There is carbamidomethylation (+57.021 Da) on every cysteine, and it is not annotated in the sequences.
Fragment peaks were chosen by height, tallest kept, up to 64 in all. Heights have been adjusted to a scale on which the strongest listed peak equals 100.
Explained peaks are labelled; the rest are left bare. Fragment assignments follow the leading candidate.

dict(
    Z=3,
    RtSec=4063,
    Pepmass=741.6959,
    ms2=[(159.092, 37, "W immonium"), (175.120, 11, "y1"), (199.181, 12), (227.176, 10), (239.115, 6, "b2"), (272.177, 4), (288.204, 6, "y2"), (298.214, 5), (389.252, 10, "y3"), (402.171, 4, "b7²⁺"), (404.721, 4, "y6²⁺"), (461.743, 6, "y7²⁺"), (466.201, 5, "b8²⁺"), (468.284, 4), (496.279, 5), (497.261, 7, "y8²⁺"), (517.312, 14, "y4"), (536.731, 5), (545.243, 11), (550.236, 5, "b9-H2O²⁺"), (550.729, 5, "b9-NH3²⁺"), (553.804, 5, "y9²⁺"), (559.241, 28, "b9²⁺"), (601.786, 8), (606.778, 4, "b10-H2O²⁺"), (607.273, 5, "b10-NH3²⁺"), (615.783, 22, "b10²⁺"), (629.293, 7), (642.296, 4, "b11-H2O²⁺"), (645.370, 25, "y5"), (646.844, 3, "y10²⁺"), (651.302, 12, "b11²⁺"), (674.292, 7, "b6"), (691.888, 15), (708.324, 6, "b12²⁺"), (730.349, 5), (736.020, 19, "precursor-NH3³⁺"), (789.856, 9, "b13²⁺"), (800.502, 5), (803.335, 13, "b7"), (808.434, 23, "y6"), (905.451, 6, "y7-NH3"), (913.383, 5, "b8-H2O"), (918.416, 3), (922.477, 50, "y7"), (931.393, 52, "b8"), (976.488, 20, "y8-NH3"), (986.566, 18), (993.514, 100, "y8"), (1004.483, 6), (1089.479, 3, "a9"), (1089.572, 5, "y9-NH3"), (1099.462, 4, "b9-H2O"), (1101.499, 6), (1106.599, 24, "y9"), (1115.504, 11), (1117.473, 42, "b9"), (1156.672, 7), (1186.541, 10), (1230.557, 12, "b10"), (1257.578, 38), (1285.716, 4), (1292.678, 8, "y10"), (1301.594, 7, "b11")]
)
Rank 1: THTGNYEQWIANYQQTLR
Match confidence: 0.99
Close rivals: -
Precursor mass error: +6.9 ppm
Observed mass: 2222.066 Da
Order not fixed by the main ion series: T1-H2, T3-Y6

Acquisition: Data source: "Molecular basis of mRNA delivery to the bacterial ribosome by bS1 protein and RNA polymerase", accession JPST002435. Organism(s): Escherichia coli. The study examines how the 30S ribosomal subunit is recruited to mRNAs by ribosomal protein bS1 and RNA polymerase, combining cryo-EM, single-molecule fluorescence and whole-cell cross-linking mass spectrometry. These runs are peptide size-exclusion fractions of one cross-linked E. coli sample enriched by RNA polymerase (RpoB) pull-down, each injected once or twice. Sample details: fraction: peptide SEC fraction 11. Peptides were produced with trypsin as the protease. The instrument was Orbitrap Fusion Lumos, and the fragmentation method was HCD.